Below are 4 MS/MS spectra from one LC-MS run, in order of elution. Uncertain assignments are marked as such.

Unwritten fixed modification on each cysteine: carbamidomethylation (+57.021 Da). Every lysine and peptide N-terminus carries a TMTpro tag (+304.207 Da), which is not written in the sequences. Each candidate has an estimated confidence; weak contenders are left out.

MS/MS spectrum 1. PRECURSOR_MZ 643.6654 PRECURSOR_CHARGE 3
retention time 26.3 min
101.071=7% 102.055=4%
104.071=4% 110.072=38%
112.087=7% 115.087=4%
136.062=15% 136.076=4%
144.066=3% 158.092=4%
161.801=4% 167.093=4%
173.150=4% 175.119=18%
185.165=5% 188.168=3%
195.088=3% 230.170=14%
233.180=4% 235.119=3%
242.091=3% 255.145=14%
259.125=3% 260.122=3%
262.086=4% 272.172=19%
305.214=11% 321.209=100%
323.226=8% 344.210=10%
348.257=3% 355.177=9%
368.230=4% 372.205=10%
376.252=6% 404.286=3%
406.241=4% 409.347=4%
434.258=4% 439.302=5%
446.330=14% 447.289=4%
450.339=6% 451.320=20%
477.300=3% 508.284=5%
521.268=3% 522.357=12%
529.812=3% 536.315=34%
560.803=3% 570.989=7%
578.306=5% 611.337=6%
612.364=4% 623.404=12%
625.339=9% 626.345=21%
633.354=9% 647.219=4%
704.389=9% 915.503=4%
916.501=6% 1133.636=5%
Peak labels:
- 451.320: y(1) +K
- 522.357: y(2) +A
- 623.404: y(3) +T
- 404.286: b(1) +V
- 633.354: b(3) +ND
- 704.389: b(4) +A
- 110.072: imm H
- 305.214: whole tag
Possible sequences:
1. VNDAM(+15.99)NM(+15.99)GHTAK [likely, 65%]

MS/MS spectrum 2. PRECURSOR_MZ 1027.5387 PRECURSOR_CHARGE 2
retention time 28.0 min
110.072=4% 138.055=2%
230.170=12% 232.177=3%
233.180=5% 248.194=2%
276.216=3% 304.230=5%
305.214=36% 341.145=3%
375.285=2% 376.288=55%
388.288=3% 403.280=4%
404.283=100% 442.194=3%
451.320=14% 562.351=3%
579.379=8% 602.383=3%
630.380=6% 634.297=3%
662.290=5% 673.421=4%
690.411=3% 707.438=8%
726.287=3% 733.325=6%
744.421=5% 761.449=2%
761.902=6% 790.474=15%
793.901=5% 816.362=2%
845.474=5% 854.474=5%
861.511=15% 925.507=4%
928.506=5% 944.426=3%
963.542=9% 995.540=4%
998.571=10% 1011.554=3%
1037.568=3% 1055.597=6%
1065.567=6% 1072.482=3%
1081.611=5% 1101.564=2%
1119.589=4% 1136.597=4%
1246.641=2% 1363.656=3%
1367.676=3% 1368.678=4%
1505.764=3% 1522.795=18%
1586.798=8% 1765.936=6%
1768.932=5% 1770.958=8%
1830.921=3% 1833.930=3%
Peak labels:
- 451.320: y(1) +K
- 579.379: y(2) +Q
- 707.438: y(3) +Q
- 854.474: y(4) +M(+15.99)
- 925.507: y(5) +A
- 404.283: b(1) +V
- 630.380: b(3) +PE
- 744.421: b(4) +N
- 845.474: b(5) +T
- 562.351: y(2)-17
- 690.411: y(3)-17
- 790.474: y(4)-64
- 861.511: y(5)-64
- 998.571: y(6)-64
- 1586.798: y(11)-64
- 928.506: b(6)-64
- 1065.567: b(7)-64
- 1136.597: b(8)-64
- 376.288: a(1)
- 602.383: a(3)
- 995.540: prec-64^2+
- 341.145: int. PEN
- 442.194: int. PENT
- 726.287: int. PENTM(+15.99)H
- 110.072: imm H
- 305.214: whole tag
Possible sequences:
1. VPENTM(+15.99)HAM(+15.99)QQK [near certain, 99%]
PTMs: oxidation on M6 and oxidation on M9
Molecular formula: C74[13C]14H146N20[15N]4O27S2
Theoretical neutral mass: 2053.0582 Da
Error: +2.3 ppm
Bond coverage: 9 of 11
From protein: Alpha-actinin-1 (ACTN1, P12814)
Residues whose order the peaks leave open: P2-E3, M6-H7

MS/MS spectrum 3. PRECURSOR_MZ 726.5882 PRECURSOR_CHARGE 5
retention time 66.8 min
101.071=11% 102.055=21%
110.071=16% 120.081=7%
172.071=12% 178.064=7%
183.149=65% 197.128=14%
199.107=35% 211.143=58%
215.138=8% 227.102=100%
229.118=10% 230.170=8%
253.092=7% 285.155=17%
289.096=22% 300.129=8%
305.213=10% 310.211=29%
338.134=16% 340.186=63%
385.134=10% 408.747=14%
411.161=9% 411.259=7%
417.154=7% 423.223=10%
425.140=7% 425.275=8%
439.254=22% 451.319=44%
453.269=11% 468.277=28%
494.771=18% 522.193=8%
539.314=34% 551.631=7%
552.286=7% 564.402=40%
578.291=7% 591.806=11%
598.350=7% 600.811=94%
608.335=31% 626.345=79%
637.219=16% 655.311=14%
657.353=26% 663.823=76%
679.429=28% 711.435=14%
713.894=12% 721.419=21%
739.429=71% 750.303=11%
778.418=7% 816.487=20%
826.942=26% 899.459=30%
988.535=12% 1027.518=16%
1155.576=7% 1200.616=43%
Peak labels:
- 451.319: y(1) +K
- 564.402: y(2) +L
- 679.429: y(3) +D
- 816.487: y(4) +H
- 408.747: y(4)^2+
- 988.535: y(6) +GD
- 494.771: y(6)^2+
- 552.286: y(7)^2+ +D
- 1200.616: y(8) +P
- 600.811: y(8)^2+
- 657.353: y(9)^2+ +L
- 713.894: y(10)^2+ +I
- 778.418: y(11)^2+ +E
- 826.942: y(12)^2+ +P
- 551.631: y(12)^3+
- 468.277: b(1) +Y
- 539.314: b(2) +A
- 626.345: b(3) +S
- 739.429: b(4) +I
- 899.459: b(5) +C
- 1027.518: b(6) +Q
- 1155.576: b(7) +Q
- 591.806: y(8)-18^2+
- 608.335: b(3)-18
- 721.419: b(4)-18
- 598.350: a(3)
- 711.435: a(4)
- 172.071: int. NG
- 183.149: int. PI-28
- 197.128: int. VP
- 199.107: int. EP-28
- 211.143: int. PI
- 227.102: int. EP
- 229.118: int. VE
- 253.092: int. DH
- 285.155: int. NGI
- 289.096: int. CQ
- 300.129: int. QNG
- 310.211: int. IVP
- 340.186: int. PEI
- 385.134: int. PDGD
- 417.154: int. CQQ
- 425.140: int. DGDH
- 439.254: int. PIVE
- 453.269: int. PEIL
- 522.193: int. PDGDH
- 637.219: int. PDGDHD
- 101.071: imm Q
- 102.055: imm E
- 110.071: imm H
- 305.213: whole tag
Possible sequences:
1. YASICQQNGIVPIVEPEILPDGDHDLK [near certain, 99%]
PTMs: only the fixed ones
Molecular formula: C149[13C]14H260N36[15N]4O50S
Theoretical neutral mass: 3627.9104 Da
Error: -1.6 ppm
Bond coverage: 18 of 26
Residues whose order the peaks leave open: N8-E15, G22-D23

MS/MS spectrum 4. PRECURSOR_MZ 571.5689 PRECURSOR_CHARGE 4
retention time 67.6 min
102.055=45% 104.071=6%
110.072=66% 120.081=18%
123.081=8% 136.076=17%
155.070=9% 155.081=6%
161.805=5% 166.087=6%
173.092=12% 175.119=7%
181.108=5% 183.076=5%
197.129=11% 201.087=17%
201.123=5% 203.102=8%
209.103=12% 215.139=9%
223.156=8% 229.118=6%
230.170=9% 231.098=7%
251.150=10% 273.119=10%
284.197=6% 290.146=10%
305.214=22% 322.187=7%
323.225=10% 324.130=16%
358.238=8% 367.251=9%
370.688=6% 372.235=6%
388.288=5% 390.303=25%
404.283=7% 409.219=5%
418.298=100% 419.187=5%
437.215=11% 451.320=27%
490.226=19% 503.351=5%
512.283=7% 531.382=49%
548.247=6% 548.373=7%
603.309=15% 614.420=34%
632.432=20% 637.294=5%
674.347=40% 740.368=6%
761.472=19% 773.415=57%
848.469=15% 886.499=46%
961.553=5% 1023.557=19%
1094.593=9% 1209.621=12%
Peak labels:
- 290.146: y(2) +RD
- 419.187: y(3) +E
- 490.226: y(4) +A
- 603.309: y(5) +L
- 674.347: y(6) +A
- 773.415: y(7) +V
- 886.499: y(8) +L
- 1023.557: y(9) +H
- 512.283: y(9)^2+
- 1094.593: y(10) +A
- 1209.621: y(11) +D
- 418.298: b(1) +I
- 531.382: b(2) +L
- 632.432: b(3) +T
- 761.472: b(4) +E
- 961.553: b(6) +AE
- 273.119: y(2)-17
- 614.420: b(3)-18
- 390.303: a(1)
- 173.092: int. EA-28
- 181.108: int. AH-28
- 183.076: int. EA-18
- 197.129: int. LT-18
- 201.087: int. EA
- 201.123: int. ID-28
- 203.102: int. TE-28
- 209.103: int. AH
- 215.139: int. LT
- 223.156: int. HL-28
- 229.118: int. ID
- 231.098: int. TE
- 251.150: int. HL
- 284.197: int. LVA
- 322.187: int. AHL
- 324.130: int. DAH
- 437.215: int. IDAH
- 102.055: imm E
- 110.072: imm H
- 305.214: whole tag
Possible sequences:
1. ILTEAEIDAHLVALAERD [near certain, 99%]
PTMs: only the fixed ones
Molecular formula: C94[13C]7H168N24[15N]2O33
Theoretical neutral mass: 2282.2443 Da
Error: +1.0 ppm
Bond coverage: 15 of 17
From protein: Proteasome subunit alpha type-6 (PSMA6, P60900)
Residues whose order the peaks leave open: A5-E6, R17-D18

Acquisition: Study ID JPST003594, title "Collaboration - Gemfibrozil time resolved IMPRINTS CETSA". The biological material was derived from Homo sapiens. Sample details: strain: PC3; fraction: 7. The enzyme used for digestion was trypsin. Recorded with HCD fragmentation (instrument: Q Exactive).